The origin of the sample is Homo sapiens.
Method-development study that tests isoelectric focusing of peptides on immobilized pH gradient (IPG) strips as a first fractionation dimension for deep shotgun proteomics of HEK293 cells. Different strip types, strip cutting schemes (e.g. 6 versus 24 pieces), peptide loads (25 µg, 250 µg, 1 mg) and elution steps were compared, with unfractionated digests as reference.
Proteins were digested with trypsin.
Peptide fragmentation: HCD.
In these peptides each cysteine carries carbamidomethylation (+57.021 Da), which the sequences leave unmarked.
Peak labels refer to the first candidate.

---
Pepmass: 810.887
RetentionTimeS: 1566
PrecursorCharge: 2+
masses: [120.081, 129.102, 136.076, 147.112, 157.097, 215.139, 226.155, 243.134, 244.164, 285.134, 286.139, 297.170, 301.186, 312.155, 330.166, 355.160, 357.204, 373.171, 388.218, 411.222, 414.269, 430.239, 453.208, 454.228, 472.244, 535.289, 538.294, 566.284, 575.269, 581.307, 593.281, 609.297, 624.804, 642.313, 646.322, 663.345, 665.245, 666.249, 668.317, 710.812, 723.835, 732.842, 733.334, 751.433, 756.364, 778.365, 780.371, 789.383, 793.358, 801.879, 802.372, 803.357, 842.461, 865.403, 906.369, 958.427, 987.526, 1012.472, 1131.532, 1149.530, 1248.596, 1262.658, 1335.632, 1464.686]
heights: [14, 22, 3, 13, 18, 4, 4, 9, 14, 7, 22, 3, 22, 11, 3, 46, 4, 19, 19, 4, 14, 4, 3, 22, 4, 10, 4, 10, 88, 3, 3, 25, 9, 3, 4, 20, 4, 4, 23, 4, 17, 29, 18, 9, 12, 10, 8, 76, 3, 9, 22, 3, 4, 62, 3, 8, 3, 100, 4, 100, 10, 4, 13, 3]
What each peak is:
147.112: y1 +K
244.164: y2 +P
301.186: y3 +G
388.218: y4 +S
535.289: y5 +F
663.345: y6 +Q
778.365: y7 +D
865.403: y8 +S
1012.472: y9 +F
1149.530: y10 +H
575.269: y10²⁺
1248.596: y11 +V
624.804: y11²⁺
1335.632: y12 +S
668.317: y12²⁺
1464.686: y13 +E
732.842: y13²⁺
157.097: b1 +[+43.0058]-I
286.139: b2 +E
373.171: b3 +S
472.244: b4 +V
609.297: b5 +H
756.364: b6 +F
958.427: b8 +SD
226.155: y2-H2O
646.322: y6-NH3
1131.532: y10-H2O
723.835: y13-H2O²⁺
355.160: b3-H2O
454.228: b4-H2O
129.102: a1
581.307: a5
801.879: prec-H2O²⁺
802.372: prec-NH3²⁺
285.134: internal HF
453.208: internal ESVH
120.081: F immonium
Hits:
#1 [+43.0058]-IESVHFSDQFSGPK (99%)
Modified residues: carbamylation on the N-terminus | Matched intensity: 79% | Cleavages seen: 13 of 13 | Species: Homo sapiens | Neutral mass: 1619.759 Da